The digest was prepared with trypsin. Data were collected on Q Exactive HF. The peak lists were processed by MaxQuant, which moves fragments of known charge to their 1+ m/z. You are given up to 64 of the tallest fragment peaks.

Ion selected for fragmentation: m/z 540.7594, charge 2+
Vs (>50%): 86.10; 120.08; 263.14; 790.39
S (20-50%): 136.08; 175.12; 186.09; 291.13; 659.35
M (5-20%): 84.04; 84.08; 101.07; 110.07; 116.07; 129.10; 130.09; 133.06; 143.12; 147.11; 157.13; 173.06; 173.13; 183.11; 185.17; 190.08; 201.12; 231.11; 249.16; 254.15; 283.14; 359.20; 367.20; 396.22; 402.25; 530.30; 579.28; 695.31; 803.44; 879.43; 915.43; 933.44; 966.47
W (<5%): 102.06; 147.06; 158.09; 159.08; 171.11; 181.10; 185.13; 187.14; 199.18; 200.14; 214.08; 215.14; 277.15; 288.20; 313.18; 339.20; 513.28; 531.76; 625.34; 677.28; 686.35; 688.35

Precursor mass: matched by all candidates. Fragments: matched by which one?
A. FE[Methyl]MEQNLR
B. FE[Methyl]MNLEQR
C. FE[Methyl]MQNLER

A, peptide FE[Methyl]MEQNLR. The counts of b and y ions that match are 8 for A, 5 for B and 5 for C.

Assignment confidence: good, 90%
Assigned peaks: y1 175.12; y2 288.20; y3 402.25; y4 530.30; y5 659.35; y6 790.39; y7 933.44; b2 291.13; y1-NH3 158.09; y4-NH3 513.28; y7-H2O 915.43; a2 263.14; imm E-H2O 84.04; imm L/I 86.10; imm Q 101.07; imm E 102.06; imm F 120.08